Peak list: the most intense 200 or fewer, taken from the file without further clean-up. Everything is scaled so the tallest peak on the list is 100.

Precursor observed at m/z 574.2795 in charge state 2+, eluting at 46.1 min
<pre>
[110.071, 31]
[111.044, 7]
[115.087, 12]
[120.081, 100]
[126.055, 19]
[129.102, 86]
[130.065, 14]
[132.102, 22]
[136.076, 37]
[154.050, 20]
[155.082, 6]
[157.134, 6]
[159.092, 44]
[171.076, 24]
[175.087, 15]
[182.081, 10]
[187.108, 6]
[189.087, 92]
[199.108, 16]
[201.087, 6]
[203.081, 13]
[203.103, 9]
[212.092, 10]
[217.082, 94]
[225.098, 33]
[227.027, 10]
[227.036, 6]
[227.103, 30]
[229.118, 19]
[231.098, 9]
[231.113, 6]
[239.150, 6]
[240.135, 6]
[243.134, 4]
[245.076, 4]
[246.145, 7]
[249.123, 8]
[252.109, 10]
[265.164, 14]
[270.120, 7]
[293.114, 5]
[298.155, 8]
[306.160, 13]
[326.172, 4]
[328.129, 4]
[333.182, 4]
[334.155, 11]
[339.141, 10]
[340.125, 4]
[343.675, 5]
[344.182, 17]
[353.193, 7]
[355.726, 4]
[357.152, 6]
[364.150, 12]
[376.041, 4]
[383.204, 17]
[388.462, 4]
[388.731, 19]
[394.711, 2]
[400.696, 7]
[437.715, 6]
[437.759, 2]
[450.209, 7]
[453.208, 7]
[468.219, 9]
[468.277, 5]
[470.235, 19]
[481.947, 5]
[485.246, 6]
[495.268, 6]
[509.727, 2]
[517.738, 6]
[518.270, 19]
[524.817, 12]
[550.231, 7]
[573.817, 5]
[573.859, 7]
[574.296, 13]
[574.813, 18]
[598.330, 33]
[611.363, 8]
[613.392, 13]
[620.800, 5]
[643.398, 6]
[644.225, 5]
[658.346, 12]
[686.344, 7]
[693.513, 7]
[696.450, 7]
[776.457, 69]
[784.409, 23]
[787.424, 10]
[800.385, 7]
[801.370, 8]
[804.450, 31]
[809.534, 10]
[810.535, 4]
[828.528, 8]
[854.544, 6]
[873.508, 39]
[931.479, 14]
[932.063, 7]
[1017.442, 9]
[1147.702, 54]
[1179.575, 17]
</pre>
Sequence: SEFWKSHNL
Match probability: 99%
Mods: none
Calculated mass: 1146.5458 Da
Precursor error: -1.2 ppm
Explained intensity: 34%
Bond coverage: 7 of 8
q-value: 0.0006
Source protein: Cathepsin E (CTSE, P14091)
Location: 43-51
Species: Homo sapiens
Peak labels: 132.102 y1, 246.145 y2, 383.204 y3, 470.235 y4, 598.330 y5, 784.409 y6, 931.479 y7, 217.082 b2, 364.150 b3, 550.231 b4, 229.118 y2-NH3, 453.208 y4-NH3, 189.087 a2, 339.141 internal SHN, 353.193 internal KSH, 110.071 immonium H, 120.081 immonium F, 159.092 immonium W

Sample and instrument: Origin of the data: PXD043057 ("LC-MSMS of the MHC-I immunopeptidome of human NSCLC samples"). The sample material stems from Homo sapiens. Recorded for this sample: material: lung tumor tissue; clinical group: non-small cell lung carcinoma; extract: MHC class I immunoprecipitation (W6/32), eluted peptides. Undigested sample; no protease applied. Note that the instrument was orbitrap.